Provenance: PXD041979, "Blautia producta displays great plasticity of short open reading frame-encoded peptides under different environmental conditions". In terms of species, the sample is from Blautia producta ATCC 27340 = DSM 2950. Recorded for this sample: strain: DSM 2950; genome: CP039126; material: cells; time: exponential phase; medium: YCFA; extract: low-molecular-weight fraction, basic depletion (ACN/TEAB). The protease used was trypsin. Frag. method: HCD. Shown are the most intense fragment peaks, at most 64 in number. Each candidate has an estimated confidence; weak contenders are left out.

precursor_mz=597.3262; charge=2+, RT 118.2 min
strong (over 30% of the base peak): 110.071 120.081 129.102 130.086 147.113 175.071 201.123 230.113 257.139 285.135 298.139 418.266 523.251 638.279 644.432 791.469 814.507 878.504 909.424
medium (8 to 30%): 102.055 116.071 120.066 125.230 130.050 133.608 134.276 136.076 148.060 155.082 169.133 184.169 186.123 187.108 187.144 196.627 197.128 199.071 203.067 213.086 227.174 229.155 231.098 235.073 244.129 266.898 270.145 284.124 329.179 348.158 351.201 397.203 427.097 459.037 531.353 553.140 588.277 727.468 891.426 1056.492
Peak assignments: 147.113 [y1 +K] | 418.266 [y4 +SAL] | 531.353 [y5 +L] | 644.432 [y6 +L] | 791.469 [y7 +M(+15.99)] | 878.504 [y8 +S] | 203.067 [b2 +DS] | 129.102 [y1-H2O] | 130.086 [y1-NH3] | 727.468 [y7-CH4SO] | 814.507 [y8-CH4SO] | 298.139 [b3-H2O] | 175.071 [a2] | 348.158 [int. LSM(+15.99)]
Plausible peptides: {"DSLSM(+15.99)LLSALK": "very high"}
Calculated mass: 1192.6373 Da
Matched intensity: 34%
Protein match: GatB/YqeY domain-containing protein (GXM18_13005, A0ABX6JBZ7)
Location: 24-34
Neutral mass: 1192.638 Da